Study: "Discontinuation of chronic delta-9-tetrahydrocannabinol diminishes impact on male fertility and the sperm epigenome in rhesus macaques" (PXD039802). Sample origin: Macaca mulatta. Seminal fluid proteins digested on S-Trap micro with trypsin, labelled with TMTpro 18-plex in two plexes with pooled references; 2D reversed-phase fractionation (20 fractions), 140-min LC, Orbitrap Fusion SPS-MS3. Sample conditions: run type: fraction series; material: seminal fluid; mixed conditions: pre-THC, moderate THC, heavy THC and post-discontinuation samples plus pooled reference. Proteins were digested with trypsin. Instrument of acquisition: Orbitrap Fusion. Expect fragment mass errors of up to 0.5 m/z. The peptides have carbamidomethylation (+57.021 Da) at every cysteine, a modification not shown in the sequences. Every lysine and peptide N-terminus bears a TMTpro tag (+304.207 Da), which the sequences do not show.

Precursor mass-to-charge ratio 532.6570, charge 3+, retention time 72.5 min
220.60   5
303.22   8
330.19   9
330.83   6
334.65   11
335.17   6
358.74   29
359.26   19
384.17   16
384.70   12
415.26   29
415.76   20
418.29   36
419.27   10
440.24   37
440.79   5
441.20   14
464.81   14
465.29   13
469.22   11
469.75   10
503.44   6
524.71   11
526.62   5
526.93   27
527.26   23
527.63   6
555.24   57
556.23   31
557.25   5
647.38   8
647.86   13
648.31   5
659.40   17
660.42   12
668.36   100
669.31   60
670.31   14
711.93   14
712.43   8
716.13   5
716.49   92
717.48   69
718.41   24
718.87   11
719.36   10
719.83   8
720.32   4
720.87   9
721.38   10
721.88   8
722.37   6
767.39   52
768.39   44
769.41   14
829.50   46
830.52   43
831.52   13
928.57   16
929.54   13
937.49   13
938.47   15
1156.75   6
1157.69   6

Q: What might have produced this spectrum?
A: {"LIQGLVLDHGAR": 0.99}

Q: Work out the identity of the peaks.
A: 220.60 y4^2 | 303.22 y3 | 330.19 b3^2 | 334.65 y6^2 | 358.74 b4^2 | 384.17 y7^2 | 415.26 b5^2 | 418.29 b1 | 419.27 b1 M+1 | 440.24 y4 | 440.79 y8^2 | 464.81 b6^2 | 469.22 y9^2 | 503.44 a2 | 526.93 prec-18^3 | 555.24 y5 | 647.86 b9^2 | 659.40 b3 | 668.36 y6 | 716.49 b4 | 767.39 y7 | 829.50 b5 | 928.57 b6 | 937.49 y9 | 1156.75 b8

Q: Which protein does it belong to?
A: Chaperonin containing TCP1 subunit 6B (CCT6B, A0A1D5QC11), residues 206 to 217; the same sequence is also encoded elsewhere (other genes: 1).

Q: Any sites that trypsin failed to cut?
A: None.

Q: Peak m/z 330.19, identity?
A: The ion b3^2 accounts for m/z 330.19: the first 3 residues (LIQ), charge 2+.

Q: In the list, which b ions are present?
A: b1, b3, b4, b5, b6, b8 and b9.